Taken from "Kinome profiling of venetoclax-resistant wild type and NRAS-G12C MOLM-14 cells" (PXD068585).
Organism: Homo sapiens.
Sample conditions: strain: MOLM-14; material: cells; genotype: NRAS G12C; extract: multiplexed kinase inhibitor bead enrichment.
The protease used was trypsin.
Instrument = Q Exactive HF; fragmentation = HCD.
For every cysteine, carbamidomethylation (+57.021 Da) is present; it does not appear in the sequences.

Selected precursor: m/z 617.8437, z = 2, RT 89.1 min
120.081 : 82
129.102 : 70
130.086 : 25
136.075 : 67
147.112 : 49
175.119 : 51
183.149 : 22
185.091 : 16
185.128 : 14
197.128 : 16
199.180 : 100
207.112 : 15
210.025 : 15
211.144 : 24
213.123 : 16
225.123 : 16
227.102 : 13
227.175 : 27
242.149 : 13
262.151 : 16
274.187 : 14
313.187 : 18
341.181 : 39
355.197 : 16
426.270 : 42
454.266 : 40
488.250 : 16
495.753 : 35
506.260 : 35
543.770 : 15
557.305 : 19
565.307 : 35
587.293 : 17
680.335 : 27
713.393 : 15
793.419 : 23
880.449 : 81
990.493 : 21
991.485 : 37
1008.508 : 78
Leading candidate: IIQSLDNLYR
Conf.: 0.99
Alternatives: none
PTMs: none | Calculated mass: 1233.6717 Da | Matched intensity: 46% | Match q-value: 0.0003 | Neutral mass: 1233.673 Da | Order taken from the database: N7-Y9
Peaks accounted for:
mz,ion
199.180,a2
880.449,y7
1008.508,y8
136.075,Y immonium
175.119,y1
991.485,y8-17
565.307,y4
495.753,y8-18^2
227.175,b2
680.335,y5
793.419,y6
990.493,y8-18
242.149,int IQ